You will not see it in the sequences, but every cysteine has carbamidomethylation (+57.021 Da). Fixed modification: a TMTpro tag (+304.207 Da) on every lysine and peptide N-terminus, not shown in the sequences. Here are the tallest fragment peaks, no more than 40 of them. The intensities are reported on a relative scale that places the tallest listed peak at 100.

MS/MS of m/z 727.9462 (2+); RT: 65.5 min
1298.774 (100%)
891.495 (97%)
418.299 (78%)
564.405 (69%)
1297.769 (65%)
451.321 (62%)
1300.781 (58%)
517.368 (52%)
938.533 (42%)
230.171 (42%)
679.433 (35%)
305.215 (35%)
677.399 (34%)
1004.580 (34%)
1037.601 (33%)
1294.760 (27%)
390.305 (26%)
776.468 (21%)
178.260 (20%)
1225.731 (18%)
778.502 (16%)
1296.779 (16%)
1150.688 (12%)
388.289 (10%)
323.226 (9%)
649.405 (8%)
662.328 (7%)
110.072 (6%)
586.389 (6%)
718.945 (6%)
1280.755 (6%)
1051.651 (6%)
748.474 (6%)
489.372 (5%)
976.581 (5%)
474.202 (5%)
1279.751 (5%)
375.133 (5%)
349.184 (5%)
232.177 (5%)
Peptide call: LVCVDIK - highly likely
Modifications: only the fixed ones
Monoisotopic mass: 1453.8824 Da
Share of listed intensity explained: 62%
Bonds covered: 6 of 6
Protein: Integrin alpha-7 (Itga7, Q61738)
Protein positions: 544-550
Taxon: Mus musculus
Measured neutral mass: 1453.878 Da
Residues whose order the peaks leave open: none
Peak annotations: 451.32 (y1), 564.41 (y2), 679.43 (y3), 778.50 (y4), 938.53 (y5), 1037.60 (y6), 418.30 (b1), 517.37 (b2), 677.40 (b3), 776.47 (b4), 891.50 (b5), 1004.58 (b6), 390.31 (a1), 489.37 (a2), 649.41 (a3), 748.47 (a4), 976.58 (a6), 718.95 (precursor-H2O++), 375.13 (int CVD), 474.20 (int VCVD), 305.22 (whole tag)

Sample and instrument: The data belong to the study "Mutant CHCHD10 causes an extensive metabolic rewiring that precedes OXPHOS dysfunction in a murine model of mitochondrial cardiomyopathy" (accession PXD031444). The sample was obtained from Mus musculus. Conditions of this sample: material: heart. The digest was prepared with trypsin. The peptide ions were fragmented by HCD; the mass spectrometer was Orbitrap Fusion Lumos.